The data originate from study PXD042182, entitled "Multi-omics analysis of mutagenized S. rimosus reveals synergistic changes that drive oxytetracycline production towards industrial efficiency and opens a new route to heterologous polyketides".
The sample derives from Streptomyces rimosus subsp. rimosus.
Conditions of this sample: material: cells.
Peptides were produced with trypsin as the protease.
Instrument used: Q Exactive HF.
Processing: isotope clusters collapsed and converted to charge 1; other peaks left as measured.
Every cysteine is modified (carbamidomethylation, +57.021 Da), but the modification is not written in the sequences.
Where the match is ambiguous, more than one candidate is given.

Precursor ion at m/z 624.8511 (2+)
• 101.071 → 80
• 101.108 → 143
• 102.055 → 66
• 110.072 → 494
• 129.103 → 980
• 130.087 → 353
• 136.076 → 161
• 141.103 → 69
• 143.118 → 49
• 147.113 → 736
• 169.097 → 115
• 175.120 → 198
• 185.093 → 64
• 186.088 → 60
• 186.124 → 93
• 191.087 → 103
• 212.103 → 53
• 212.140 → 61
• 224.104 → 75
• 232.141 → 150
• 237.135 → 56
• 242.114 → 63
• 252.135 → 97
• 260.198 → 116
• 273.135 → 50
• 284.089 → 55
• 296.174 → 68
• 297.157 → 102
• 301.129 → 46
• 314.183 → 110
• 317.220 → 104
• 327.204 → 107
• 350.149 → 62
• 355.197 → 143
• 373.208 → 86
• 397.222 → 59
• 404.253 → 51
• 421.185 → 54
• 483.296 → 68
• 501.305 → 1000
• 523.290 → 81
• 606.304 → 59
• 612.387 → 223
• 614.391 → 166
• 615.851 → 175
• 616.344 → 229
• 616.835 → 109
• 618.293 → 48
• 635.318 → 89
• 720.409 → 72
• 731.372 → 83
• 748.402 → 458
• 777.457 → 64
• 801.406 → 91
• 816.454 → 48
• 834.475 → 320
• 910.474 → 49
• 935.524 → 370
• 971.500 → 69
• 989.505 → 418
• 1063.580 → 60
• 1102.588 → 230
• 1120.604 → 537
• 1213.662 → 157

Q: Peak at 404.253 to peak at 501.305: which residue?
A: The residue matching the gap of 97.052 is proline (P), residue mass 97.053.

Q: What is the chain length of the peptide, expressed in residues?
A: Its length is 12 residues.

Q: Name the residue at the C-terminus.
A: K (lysine).

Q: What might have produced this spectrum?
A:
* KGQTGYLPSGIK | 99%

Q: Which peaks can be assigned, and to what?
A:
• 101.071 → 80 [immonium Q]
• 101.108 → 143 [a1]
• 102.055 → 66 [unassigned]
• 110.072 → 494 [unassigned]
• 129.103 → 980 [y1-H2O]
• 130.087 → 353 [y1-NH3]
• 136.076 → 161 [immonium Y]
• 141.103 → 69 [unassigned]
• 143.118 → 49 [unassigned]
• 147.113 → 736 [y1]
• 169.097 → 115 [b2-NH3]
• 175.120 → 198 [unassigned]
• 185.093 → 64 [PS internal]
• 186.088 → 60 [GQ internal]
• 186.124 → 93 [b2]
• 191.087 → 103 [unassigned]
• 212.103 → 53 [unassigned]
• 212.140 → 61 [unassigned]
• 224.104 → 75 [PSG-H2O internal]
• 232.141 → 150 [unassigned]
• 237.135 → 56 [unassigned]
• 242.114 → 63 [PSG internal]
• 252.135 → 97 [unassigned]
• 260.198 → 116 [y2]
• 273.135 → 50 [unassigned]
• 284.089 → 55 [unassigned]
• 296.174 → 68 [b3-H2O]
• 297.157 → 102 [b3-NH3]
• 301.129 → 46 [unassigned]
• 314.183 → 110 [b3]
• 317.220 → 104 [y3]
• 327.204 → 107 [unassigned]
• 350.149 → 62 [unassigned]
• 355.197 → 143 [LPSG internal]
• 373.208 → 86 [unassigned]
• 397.222 → 59 [b4-H2O]
• 404.253 → 51 [y4]
• 421.185 → 54 [unassigned]
• 483.296 → 68 [y5-H2O]
• 501.305 → 1000 [y5]
• 523.290 → 81 [y10-H2O++]
• 606.304 → 59 [unassigned]
• 612.387 → 223 [unassigned]
• 614.391 → 166 [y6]
• 615.851 → 175 [prec-H2O++]
• 616.344 → 229 [prec-NH3++]
• 616.835 → 109 [unassigned]
• 618.293 → 48 [b6-NH3]
• 635.318 → 89 [b6]
• 720.409 → 72 [a7]
• 731.372 → 83 [b7-NH3]
• 748.402 → 458 [b7]
• 777.457 → 64 [y7]
• 801.406 → 91 [unassigned]
• 816.454 → 48 [unassigned]
• 834.475 → 320 [y8]
• 910.474 → 49 [unassigned]
• 935.524 → 370 [y9]
• 971.500 → 69 [b10-H2O]
• 989.505 → 418 [b10]
• 1063.580 → 60 [y10]
• 1102.588 → 230 [b11]
• 1120.604 → 537 [y11]
• 1213.662 → 157 [unassigned]